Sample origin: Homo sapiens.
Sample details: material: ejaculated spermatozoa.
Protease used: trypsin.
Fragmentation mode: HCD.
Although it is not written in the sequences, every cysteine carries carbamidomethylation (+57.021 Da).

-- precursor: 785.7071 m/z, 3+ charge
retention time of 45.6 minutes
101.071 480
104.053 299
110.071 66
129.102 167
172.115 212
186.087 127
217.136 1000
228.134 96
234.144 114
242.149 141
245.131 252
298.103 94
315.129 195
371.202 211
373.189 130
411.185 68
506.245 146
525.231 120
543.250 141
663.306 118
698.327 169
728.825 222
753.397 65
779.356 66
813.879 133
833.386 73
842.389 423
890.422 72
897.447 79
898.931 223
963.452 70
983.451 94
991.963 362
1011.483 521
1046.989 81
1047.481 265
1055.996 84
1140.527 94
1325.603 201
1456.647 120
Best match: MLQGELGGIMGQEPENKGDHSK
Confidence: 99%
Lower-ranked matches: nothing close
Chemical formula: C97H159N29O35S2; Theoretical neutral mass: 2354.0995 Da; Error: -0.0 ppm; Share of listed intensity explained: 89%; Bonds covered: 13 of 21; From protein: Polyamine-modulated factor 1-binding protein 1 (PMFBP1, Q8TBY8); Taxon: Homo sapiens; Measured neutral mass: 2354.099 Da; Order not fixed by the main ion series: M1-L2, G8-I9, G11-Q12, P14-K17, G18-D19, S21-K22
Fragment matches:
immonium Q: 101.071
immonium M: 104.053
immonium H: 110.071
y1-H2O: 129.102
int(QG): 186.087
a2: 217.136
int(LGG): 228.134
y2: 234.144
int(LQ): 242.149
b2: 245.131
int(QGE): 315.129
y3: 371.202
b3: 373.189
y9++: 506.245
y5: 543.250
y12++: 663.306
y13++: 728.825
y15++: 813.879
y16-H2O++: 833.386
y16++: 842.389
y17-NH3++: 890.422
y17++: 898.931
y18++: 963.452
y19-NH3++: 983.451
y19++: 991.963
y9: 1011.483
y20-H2O++: 1046.989
y20-NH3++: 1047.481
y20++: 1055.996
y10: 1140.527
y12: 1325.603
y13: 1456.647